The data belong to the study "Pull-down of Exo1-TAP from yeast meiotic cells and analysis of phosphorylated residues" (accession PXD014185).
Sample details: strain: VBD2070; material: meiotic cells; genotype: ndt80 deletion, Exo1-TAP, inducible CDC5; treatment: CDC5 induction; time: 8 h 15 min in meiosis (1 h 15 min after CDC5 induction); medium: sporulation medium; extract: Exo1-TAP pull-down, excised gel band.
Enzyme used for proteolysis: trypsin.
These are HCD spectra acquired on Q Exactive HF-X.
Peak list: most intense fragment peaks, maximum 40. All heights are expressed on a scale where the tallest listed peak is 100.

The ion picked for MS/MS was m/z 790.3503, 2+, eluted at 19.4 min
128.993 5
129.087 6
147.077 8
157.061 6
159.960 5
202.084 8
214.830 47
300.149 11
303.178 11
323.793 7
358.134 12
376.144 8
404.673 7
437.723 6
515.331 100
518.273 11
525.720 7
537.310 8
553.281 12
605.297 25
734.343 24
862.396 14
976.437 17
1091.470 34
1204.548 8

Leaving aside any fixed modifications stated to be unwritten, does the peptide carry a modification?
No, none to report.

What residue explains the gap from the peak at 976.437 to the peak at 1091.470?
That is a gap of 115.033, so it matches aspartate (D) (residue mass 115.027).

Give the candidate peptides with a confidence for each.
SSNSLDNQESSQQR, probability 0.99

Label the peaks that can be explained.
147.077	a2
157.061	b2-H2O
303.178	y2
358.134	b4-H2O
376.144	b4
518.273	y4
605.297	y5
734.343	y6
862.396	y7
976.437	y8
1091.470	y9
1204.548	y10

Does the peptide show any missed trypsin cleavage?
No site was missed.

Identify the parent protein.
Structure-specific endonuclease subunit SLX4 (SLX4, Q12098), residues 279 to 292.